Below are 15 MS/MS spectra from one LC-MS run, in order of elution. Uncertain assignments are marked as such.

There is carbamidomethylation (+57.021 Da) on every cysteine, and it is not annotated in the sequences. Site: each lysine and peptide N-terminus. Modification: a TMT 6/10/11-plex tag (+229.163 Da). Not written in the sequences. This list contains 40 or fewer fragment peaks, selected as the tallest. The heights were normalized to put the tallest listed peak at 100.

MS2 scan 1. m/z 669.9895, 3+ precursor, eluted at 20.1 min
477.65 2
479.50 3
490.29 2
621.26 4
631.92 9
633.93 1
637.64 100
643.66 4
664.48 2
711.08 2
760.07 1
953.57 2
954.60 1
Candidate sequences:
1. TEEERT(ph)PNHDGGK 0.65
2. T(ph)EEERTPNHDGGK 0.25
The doubt is over which residue is modified.
Measured neutral mass: 2006.947 Da
Fragment assignments (best match):
479.50,b6-H3PO4(2+)
637.64,parent-H3PO4(3+)
953.57,y7
954.60,y7+i

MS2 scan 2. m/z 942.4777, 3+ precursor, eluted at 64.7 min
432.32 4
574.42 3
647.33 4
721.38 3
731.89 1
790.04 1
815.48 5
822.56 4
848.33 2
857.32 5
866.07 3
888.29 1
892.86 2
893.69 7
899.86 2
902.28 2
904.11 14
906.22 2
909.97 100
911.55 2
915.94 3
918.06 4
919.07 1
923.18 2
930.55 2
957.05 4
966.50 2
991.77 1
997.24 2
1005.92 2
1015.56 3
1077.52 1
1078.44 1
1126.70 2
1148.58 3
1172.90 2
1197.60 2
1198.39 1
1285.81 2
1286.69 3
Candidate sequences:
1. SDAAPAAS(ph)DSKPSSAEPAPSSK 0.90
2. SDAAPAASDS(ph)KPSSAEPAPSSK 0.10
The doubt is over which residue is modified.
PTMs: phosphorylation on S8
Cleavages seen: 8 of 21
Measured neutral mass: 2824.411 Da
Fragment assignments (best match):
432.32,b2
574.42,b4
647.33,y4
721.38,b11-H3PO4(2+)
815.48,y6
822.56,y12(2+)
866.07,y13(2+)
906.22,b14(2+)
909.97,parent-H3PO4(3+)
957.05,b16-H3PO4(2+)
1015.56,y8
1126.70,y18(2+)
1148.58,y20-H3PO4(2+)
1197.60,y20(2+)
1286.69,y11

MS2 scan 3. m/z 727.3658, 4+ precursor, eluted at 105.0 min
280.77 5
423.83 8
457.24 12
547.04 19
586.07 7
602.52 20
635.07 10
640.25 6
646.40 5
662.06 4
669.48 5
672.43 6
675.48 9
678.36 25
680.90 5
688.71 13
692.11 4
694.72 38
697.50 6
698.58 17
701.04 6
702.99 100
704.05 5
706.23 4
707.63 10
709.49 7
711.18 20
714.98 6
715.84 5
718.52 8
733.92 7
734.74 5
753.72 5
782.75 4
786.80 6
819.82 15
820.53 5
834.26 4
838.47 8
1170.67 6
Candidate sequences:
1. TESVTSGPLS(ph)PEGSPSKS(ph)PSK 0.25
2. TESVTSGPLSPEGS(ph)PSKS(ph)PSK 0.15
3. TESVTSGPLS(ph)PEGSPSKSPS(ph)K 0.15
4. TESVTSGPLS(ph)PEGS(ph)PSKSPSK 0.10
The doubt is over which residue is modified.
Measured neutral mass: 2905.434 Da
Fragment assignments (best match):
280.77,y3(2+)
547.04,y11(3+) or b3
635.07,b10(2+) or y7(2+)
646.40,b4
678.36,y8(2+)
702.99,parent-H3PO4(4+)
709.49,y4-H2O
834.26,b6

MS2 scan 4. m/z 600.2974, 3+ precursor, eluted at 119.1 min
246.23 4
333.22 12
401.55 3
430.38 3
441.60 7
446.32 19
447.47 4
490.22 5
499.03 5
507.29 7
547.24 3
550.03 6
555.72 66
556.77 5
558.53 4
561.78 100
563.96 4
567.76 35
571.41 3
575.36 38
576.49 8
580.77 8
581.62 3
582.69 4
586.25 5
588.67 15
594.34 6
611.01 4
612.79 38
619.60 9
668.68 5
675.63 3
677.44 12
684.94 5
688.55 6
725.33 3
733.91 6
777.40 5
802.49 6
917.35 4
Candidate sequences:
1. SLSS(ph)PTDNLELSAR 0.65
2. SLS(ph)SPTDNLELSAR 0.15
3. S(ph)LSSPTDNLELSAR 0.10
The doubt is over which residue is modified.
Measured neutral mass: 1797.870 Da
Fragment assignments (best match):
246.23,y2
333.22,y3
430.38,b2
446.32,y4
447.47,y4+i
490.22,b7-H2O(2+)
507.29,b8-H3PO4(2+)
547.24,b8-H2O(2+)
558.53,y10(2+)
563.96,b9-H3PO4(2+)
567.76,parent-H3PO4(3+)
575.36,y5
576.49,y5+i
612.79,b9(2+)
677.44,b10(2+)
684.94,b11-H3PO4(2+)
688.55,y6
777.40,b12(2+)
802.49,y7

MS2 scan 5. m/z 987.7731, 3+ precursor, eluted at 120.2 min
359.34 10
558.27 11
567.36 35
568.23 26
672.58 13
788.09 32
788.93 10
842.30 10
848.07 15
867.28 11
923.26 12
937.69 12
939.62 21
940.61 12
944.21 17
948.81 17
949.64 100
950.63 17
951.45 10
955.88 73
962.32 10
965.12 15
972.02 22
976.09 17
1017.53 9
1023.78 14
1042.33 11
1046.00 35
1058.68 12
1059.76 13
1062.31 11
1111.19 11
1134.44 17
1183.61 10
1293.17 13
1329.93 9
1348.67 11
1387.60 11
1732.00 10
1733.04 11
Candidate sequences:
1. QAEDTISNASSQLSS(ph)PPTS(ph)PQSSPR 0.15
2. QAEDTISNASSQLSSPPTS(ph)PQSS(ph)PR 0.15
3. QAEDTISNASSQLSSPPTS(ph)PQS(ph)SPR 0.15
4. QAEDTISNASSQLSS(ph)PPTSPQSS(ph)PR 0.10
The doubt is over which residue is modified.
Measured neutral mass: 2960.297 Da
Fragment assignments (best match):
359.34,y3
558.27,b3
567.36,y10(2+)
788.09,b13(2+)
937.69,y17(2+)
939.62,y8
940.61,y8+i
1062.31,b18(2+)
1293.17,b22-H2O(2+)
1387.60,y12

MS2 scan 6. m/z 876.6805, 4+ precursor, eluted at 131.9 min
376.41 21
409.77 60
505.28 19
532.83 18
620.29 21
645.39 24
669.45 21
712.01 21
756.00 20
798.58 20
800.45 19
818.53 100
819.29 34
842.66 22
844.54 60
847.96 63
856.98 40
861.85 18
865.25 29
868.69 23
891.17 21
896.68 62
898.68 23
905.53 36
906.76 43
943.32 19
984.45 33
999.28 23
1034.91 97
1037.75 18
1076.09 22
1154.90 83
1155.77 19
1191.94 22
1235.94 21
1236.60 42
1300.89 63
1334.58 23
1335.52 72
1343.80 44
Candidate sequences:
1. TLEVVS(ph)PSQSVTGSAGHTPYYQSPTDEK 0.45
2. TLEVVSPSQSVTGSAGHTPY(ph)YQSPTDEK 0.15
3. TLEVVSPSQSVTGSAGHTPYY(ph)QSPTDEK 0.10
4. T(ph)LEVVSPSQSVTGSAGHTPYYQSPTDEK 0.05
The doubt is over which residue is modified.
Measured neutral mass: 3502.693 Da
Fragment assignments (best match):
376.41,y1
409.77,y5(2+)
505.28,y2
620.29,y3
669.45,b10(2+)
800.45,y5-H2O
818.53,y5
847.96,y12(2+)
896.68,b16-H2O(2+)
905.53,y6
984.45,y16(2+)
1034.91,y17(2+)
1154.90,b20(2+)
1191.94,y20(2+)
1235.94,b21(2+)
1334.58,b23-H2O(2+)
1343.80,b23(2+)

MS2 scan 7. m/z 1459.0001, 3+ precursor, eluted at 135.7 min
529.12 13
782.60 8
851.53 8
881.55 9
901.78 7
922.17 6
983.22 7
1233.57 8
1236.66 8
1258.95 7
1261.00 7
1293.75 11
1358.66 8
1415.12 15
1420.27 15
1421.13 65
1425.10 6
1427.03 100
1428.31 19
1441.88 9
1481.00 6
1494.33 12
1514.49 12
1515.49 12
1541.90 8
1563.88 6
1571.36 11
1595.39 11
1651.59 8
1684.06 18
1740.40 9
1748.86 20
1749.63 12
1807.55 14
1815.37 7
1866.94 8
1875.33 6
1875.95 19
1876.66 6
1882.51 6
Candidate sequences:
1. ASQPSPPAQEAGYSTLAQSYTPDHPSELPEEPSS(ph)PQER 0.40
2. ASQPSPPAQEAGYSTLAQSYTPDHPSELPEEPS(ph)SPQER 0.10
The doubt is over which residue is modified.
Measured neutral mass: 4373.978 Da
Fragment assignments (best match):
529.12,y4
922.17,y25-H3PO4(3+)
1236.66,y21-H2O(2+)
1293.75,b11
1514.49,b27(2+)
1541.90,y27(2+)
1563.88,y14-H3PO4
1684.06,b30(2+)
1875.33,b34-H3PO4(2+)

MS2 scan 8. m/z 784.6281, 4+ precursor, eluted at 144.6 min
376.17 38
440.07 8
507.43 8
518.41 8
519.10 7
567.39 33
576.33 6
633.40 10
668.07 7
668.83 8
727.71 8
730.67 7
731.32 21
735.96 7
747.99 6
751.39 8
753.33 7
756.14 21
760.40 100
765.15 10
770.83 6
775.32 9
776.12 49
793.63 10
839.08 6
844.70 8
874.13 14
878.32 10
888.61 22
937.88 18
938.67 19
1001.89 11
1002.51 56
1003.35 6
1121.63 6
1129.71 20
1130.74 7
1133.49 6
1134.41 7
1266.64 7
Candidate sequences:
1. TTSFAES(ph)CKPVQQPSAFGS(ph)MK 0.35
2. TTS(ph)FAESCKPVQQPSAFGS(ph)MK 0.25
3. T(ph)TSFAESCKPVQQPSAFGS(ph)MK 0.20
4. TT(ph)SFAESCKPVQQPSAFGS(ph)MK 0.15
The doubt is over which residue is modified.
Measured neutral mass: 3134.483 Da
Fragment assignments (best match):
376.17,y1
507.43,y2
518.41,y8-H3PO4(2+)
567.39,y8(2+)
576.33,y3-H3PO4
633.40,y4-H3PO4
731.32,y4
735.96,y11-H2O(2+)
760.40,parent-H3PO4(4+)
775.32,b10-H3PO4(2+)
776.12,b9(2+)
793.63,y12(2+)
874.13,b11(2+)
878.32,y5
937.88,b12(2+)
1001.89,b13(2+) or b14-H3PO4(2+)
1129.71,b16(2+)
1133.49,y8

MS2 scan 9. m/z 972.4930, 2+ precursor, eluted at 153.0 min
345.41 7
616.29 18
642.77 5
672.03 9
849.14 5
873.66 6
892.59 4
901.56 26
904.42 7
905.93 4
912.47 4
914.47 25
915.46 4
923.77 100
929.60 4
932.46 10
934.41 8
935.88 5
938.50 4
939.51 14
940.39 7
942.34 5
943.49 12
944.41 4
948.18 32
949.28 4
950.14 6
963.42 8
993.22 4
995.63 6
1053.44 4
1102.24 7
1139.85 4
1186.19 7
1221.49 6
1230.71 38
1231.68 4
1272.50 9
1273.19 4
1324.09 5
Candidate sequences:
1. DTTS(ph)PMELAALEK 0.75
2. DT(ph)TSPMELAALEK 0.10
3. DTT(ph)SPMELAALEK 0.05
The doubt is over which residue is modified.
Measured neutral mass: 1942.971 Da
Fragment assignments (best match):
345.41,b1
616.29,b4-H3PO4
873.66,y6
914.47,a6
923.77,parent-H3PO4(2+)
942.34,b6
1053.44,b7-H2O
1230.71,y9
1231.68,y9+i

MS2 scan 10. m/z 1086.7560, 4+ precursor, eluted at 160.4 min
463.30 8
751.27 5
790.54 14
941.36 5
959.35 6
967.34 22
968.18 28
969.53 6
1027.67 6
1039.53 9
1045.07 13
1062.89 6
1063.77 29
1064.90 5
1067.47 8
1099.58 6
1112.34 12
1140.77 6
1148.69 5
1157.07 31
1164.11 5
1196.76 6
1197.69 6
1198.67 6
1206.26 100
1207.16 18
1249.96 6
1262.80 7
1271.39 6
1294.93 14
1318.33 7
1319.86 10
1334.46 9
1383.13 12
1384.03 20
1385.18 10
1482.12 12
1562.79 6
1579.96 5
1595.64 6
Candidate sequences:
1. YVSS(ph)DGTEKEEVTMQGMPQEPVNIEDGDNYSK 0.25
2. YVS(ph)SDGTEKEEVTMQGMPQEPVNIEDGDNYSK 0.25
3. YVSSDGTEKEEVT(ph)MQGMPQEPVNIEDGDNYSK 0.20
4. YVSSDGT(ph)EKEEVTMQGMPQEPVNIEDGDNYSK 0.10
The doubt is over which residue is modified.
Measured neutral mass: 4342.995 Da
Fragment assignments (best match):
463.30,y2
790.54,y12(2+)
967.34,y15(2+)
1027.67,y7
1062.89,b15-H3PO4(2+)
1112.34,b15(2+)
1140.77,b16(2+)
1148.69,b8
1157.07,b17-H3PO4(2+)
1206.26,b17(2+)
1334.46,b20-H3PO4(2+)
1383.13,b20(2+) or b21-H3PO4(2+)
1562.79,y12-NH3
1579.96,y12

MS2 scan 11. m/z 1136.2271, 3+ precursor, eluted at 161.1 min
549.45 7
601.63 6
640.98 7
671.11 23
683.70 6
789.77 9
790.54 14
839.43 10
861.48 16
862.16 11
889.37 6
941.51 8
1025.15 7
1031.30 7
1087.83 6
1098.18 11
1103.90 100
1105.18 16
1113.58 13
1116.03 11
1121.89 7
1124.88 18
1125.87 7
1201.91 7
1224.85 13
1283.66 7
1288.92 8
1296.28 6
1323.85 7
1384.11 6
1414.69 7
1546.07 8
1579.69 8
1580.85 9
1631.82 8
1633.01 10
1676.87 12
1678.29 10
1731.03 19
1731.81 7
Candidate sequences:
1. SPPVAMETASTGMAAVPDALDHS(ph)PSSTLK 0.85
PTMs: phosphorylation on S23
Cleavages seen: 9 of 28
Measured neutral mass: 3405.659 Da
Fragment assignments:
640.98,y9(2+)
861.48,y6
941.51,b7
1103.90,parent-H3PO4(3+)
1113.58,b9
1121.89,b21(2+)
1224.85,b23-H3PO4(2+) or y22-H2O(2+)
1283.66,b11-H2O
1546.07,y28(2+)
1579.69,y12
1580.85,y12+i
1631.82,b15
1633.01,b15+i
1676.87,y13
1731.03,b16

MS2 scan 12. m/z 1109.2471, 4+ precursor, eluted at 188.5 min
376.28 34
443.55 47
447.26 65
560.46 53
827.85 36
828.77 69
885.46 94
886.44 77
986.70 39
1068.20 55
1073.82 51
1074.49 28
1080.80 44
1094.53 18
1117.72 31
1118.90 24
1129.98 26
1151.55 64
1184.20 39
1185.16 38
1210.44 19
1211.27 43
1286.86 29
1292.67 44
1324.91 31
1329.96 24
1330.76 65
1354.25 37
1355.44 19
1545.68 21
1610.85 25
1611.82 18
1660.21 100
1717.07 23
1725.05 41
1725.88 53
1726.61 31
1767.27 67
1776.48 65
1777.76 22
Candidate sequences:
1. IDEPNTPYHNMIGDDEDAYSDS(ph)EGNEVMTPDILAK 0.20
2. IDEPNTPYHNMIGDDEDAYS(ph)DSEGNEVMTPDILAK 0.20
3. IDEPNT(ph)PYHNMIGDDEDAYSDSEGNEVMTPDILAK 0.10
The doubt is over which residue is modified.
Measured neutral mass: 4432.959 Da
Fragment assignments (best match):
376.28,y1
443.55,y6(2+)
447.26,y2
560.46,y3
827.85,b12(2+)
885.46,y6
986.70,y7
1117.72,y8
1118.90,y8+i
1210.44,b19(2+)
1725.05,b28(2+)
1726.61,b29-H3PO4(2+)

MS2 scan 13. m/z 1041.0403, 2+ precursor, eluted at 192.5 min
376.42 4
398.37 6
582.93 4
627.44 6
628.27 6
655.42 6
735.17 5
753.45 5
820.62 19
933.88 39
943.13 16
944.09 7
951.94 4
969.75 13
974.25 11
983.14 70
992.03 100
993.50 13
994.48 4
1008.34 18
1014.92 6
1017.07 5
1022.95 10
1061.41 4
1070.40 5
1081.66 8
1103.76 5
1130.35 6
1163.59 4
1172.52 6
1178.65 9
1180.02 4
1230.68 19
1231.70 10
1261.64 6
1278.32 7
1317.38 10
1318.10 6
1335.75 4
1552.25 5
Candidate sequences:
1. S(ph)VSTS(ph)PSILPAYLK 0.45
2. SVS(ph)TS(ph)PSILPAYLK 0.15
3. S(ph)VST(ph)SPSILPAYLK 0.10
4. S(ph)VS(ph)TSPSILPAYLK 0.10
The doubt is over which residue is modified.
Measured neutral mass: 2080.066 Da
Fragment assignments (best match):
376.42,y1
398.37,b2-H3PO4
753.45,b5-H3PO4
820.62,y5
933.88,y6
992.03,parent-H3PO4(2+)
1130.35,b8-H2O
1163.59,b9-H3PO4
1230.68,y9
1231.70,y9+i
1261.64,b9

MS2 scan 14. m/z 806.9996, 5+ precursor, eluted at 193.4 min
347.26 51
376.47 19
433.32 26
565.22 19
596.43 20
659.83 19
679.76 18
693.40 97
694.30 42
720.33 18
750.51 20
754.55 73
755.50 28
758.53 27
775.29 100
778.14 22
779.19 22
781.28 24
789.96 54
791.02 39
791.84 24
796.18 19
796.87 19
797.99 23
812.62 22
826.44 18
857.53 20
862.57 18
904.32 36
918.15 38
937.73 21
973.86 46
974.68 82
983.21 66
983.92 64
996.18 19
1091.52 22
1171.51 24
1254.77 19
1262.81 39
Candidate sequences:
1. ENVFPGSTTRTFCGT(ph)PDYIAPEIIAYQPYGK 0.35
2. ENVFPGS(ph)TTRTFCGTPDYIAPEIIAYQPYGK 0.15
3. ENVFPGSTTRT(ph)FCGTPDYIAPEIIAYQPYGK 0.15
4. ENVFPGST(ph)TRTFCGTPDYIAPEIIAYQPYGK 0.10
The doubt is over which residue is modified.
Measured neutral mass: 4029.962 Da
Fragment assignments (best match):
347.26,y4(2+)
376.47,y1
433.32,y2
596.43,y3
659.83,b10(2+)
693.40,y4
694.30,y4+i
754.55,y11(2+)
789.96,y12(2+)
983.21,b15(2+)
1262.81,b20(2+)

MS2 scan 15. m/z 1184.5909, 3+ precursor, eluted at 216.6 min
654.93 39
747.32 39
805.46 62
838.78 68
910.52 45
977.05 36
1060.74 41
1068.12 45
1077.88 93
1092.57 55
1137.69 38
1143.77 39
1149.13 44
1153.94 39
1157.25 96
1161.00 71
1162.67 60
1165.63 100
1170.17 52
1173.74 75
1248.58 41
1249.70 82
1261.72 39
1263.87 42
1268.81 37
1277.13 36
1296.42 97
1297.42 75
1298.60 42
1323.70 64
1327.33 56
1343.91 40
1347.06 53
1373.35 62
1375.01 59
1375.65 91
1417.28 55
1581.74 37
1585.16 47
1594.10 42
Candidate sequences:
1. SYSS(ph)SSGSLMPSLENLDLSQVAAISNDLK 0.10
2. SYS(ph)SSSGSLMPSLENLDLSQVAAISNDLK 0.10
3. SYSSS(ph)SGSLMPSLENLDLSQVAAISNDLK 0.10
4. SYSSSS(ph)GSLMPSLENLDLSQVAAISNDLK 0.10
The doubt is over which residue is modified.
Measured neutral mass: 3550.751 Da
Fragment assignments (best match):
805.46,y5
1060.74,y8
1165.63,b9
1268.81,b23-H3PO4(2+)
1296.42,b10
1297.42,b10+i
1375.01,y11

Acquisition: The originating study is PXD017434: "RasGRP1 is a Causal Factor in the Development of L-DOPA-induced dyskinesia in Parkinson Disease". Sample organism: Mus musculus. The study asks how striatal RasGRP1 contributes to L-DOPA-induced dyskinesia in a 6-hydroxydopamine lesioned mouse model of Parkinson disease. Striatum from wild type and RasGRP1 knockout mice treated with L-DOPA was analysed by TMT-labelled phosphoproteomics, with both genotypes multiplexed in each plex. Sample details: material: striatum; treatment: L-DOPA; extract: phosphopeptide enrichment (Fe-NTA). Enzyme used for proteolysis: trypsin. The spectra come from Orbitrap Fusion, and fragmentation was by CID. Fragment m/z values are accurate only to about 0.5.